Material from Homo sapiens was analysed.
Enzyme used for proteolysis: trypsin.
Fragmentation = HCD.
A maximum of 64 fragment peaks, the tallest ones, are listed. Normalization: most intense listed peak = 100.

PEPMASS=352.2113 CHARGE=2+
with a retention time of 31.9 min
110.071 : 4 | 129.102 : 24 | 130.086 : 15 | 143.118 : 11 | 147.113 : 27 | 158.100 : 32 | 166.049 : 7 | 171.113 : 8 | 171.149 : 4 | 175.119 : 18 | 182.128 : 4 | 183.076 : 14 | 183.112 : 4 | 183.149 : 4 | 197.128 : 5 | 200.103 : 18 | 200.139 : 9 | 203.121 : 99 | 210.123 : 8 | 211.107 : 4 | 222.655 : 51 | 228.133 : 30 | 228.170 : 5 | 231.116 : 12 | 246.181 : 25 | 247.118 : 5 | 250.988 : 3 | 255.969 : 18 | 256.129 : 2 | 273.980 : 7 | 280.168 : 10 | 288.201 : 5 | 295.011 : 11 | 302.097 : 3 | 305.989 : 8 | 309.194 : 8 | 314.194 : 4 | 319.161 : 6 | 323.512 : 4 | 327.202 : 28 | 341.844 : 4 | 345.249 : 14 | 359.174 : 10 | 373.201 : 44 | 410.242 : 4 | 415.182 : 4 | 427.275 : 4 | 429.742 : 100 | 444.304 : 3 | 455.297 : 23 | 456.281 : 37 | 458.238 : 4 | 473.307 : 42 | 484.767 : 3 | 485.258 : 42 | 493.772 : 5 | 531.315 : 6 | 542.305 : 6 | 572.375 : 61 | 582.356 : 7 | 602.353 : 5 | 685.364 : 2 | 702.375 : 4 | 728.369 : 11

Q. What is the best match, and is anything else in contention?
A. MVQVVK 0.99

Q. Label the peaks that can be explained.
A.
y1-H2O	129.102
y1-NH3	130.086
y1	147.113
a2	203.121
y2-H2O	228.170
b2	231.116
y2	246.181
internal-VQV	327.202
y3	345.249
b3	359.174
y4-H2O	455.297
y4-NH3	456.281
b4	458.238
y4	473.307
y5	572.375